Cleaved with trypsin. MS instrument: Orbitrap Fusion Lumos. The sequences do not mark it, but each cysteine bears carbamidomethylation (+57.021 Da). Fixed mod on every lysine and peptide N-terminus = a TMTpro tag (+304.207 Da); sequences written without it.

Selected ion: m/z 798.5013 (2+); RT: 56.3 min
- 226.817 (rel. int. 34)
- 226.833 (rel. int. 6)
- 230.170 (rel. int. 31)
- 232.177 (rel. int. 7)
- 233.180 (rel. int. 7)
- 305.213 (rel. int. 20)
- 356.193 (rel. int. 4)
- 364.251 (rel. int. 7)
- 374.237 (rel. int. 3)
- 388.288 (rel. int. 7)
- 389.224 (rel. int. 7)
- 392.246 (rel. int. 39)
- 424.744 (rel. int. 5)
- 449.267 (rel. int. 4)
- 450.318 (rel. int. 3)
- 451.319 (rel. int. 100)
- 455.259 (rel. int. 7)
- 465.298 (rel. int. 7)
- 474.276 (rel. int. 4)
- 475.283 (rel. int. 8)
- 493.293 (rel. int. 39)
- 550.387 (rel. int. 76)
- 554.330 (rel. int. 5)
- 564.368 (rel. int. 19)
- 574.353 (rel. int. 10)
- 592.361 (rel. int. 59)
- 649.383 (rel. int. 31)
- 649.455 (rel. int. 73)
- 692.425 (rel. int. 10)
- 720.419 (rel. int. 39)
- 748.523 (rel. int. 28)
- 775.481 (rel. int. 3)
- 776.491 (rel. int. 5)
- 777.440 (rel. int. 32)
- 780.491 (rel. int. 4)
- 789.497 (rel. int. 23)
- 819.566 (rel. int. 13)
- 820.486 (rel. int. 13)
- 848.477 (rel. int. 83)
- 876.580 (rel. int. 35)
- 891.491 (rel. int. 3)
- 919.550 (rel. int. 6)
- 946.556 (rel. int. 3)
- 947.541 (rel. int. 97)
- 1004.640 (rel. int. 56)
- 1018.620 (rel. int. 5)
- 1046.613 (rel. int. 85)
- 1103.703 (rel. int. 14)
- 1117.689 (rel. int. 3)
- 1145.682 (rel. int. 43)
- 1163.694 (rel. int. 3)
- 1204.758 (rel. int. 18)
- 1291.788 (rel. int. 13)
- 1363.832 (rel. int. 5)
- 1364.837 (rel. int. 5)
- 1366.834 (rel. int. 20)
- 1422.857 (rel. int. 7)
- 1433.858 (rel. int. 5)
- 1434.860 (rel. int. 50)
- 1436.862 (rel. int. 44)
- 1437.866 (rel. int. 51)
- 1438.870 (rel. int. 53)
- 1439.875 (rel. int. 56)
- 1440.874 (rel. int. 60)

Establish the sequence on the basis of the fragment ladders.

The precursor sits at m/z 798.5013 with charge 2+, so the neutral mass is 1594.988 Da.

y-ion ladder, read starting at the C-terminus, from H2O plus a proton (19.018):
y1 451.319: +432.301 = K(+304.21)
y2 550.387: +99.068 = V
y3 649.455: +99.068 = V
y4 748.523: +99.068 = V
y5 819.566: +71.043 = A
y6 876.580: +57.014 = G
y? 1004.640: +128.060 = a gap (could be Q, or A + G, in either order)
y? 1103.703: +99.063 = V
y? 1204.758: +101.055 = T
Last y ion to whole peptide (MH+): 391.24 = S with the terminal +304.21

From the N-terminus, the b series, with one proton (1.007) as its origin:
b1 392.246: +391.239 = S with the terminal +304.21
b2 493.293: +101.047 = T
b3 592.361: +99.068 = V
b4 649.383: +57.022 = G
b5 720.419: +71.036 = A
b6 777.440: +57.021 = G
b7 848.477: +71.037 = A
b8 947.541: +99.064 = V
b9 1046.613: +99.072 = V
b10 1145.682: +99.069 = V
Delta mass, final b ion to full peptide (MH+ minus water): 432.30 = K(+304.21)

Record: peptide STVGAGAVVVK, matched; mass 1594.990 Da, calculated.

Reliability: 99%
Identified fragments:
m/z 451.319: y1
m/z 550.387: y2
m/z 649.455: y3
m/z 748.523: y4
m/z 819.566: y5
m/z 876.580: y6
m/z 1004.640: y8
m/z 1103.703: y9
m/z 1204.758: y10
m/z 392.246: b1
m/z 493.293: b2
m/z 592.361: b3
m/z 649.383: b4
m/z 720.419: b5
m/z 777.440: b6
m/z 848.477: b7
m/z 947.541: b8
m/z 1046.613: b9
m/z 1145.682: b10
m/z 475.283: b2-18
m/z 574.353: b3-18
m/z 364.251: a1
m/z 465.298: a2
m/z 564.368: a3
m/z 692.425: a5
m/z 820.486: a7
m/z 919.550: a8
m/z 1018.620: a9
m/z 1117.689: a10
m/z 789.497: precursor-18^2+
m/z 305.213: tag ion